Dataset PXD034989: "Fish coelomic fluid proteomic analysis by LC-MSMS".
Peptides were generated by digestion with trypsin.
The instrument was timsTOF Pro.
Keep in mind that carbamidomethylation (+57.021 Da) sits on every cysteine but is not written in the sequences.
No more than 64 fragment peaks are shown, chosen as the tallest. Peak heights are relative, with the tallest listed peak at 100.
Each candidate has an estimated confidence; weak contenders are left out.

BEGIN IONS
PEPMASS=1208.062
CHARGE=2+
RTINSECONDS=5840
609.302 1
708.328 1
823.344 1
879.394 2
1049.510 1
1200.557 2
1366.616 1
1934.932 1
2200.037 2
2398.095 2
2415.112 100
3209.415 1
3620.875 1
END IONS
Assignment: TDYTLNDILEGMGITDMFTHK
Chance of being right: 90%
Molecular formula: C105H163N25O36S2; Theoretical neutral mass: 2414.1134 Da; Cleavages seen: 5 of 20; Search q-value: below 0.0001; Observed mass: 2414.109 Da; Stretches of unproven order: T1-T4, L5-D7, E10-M12, G13-I14, T15-K21
Peaks accounted for:
mz,ion
823.344,b7
879.394,y7
1049.510,b9
1366.616,b12
1934.932,y17
2415.112,precursor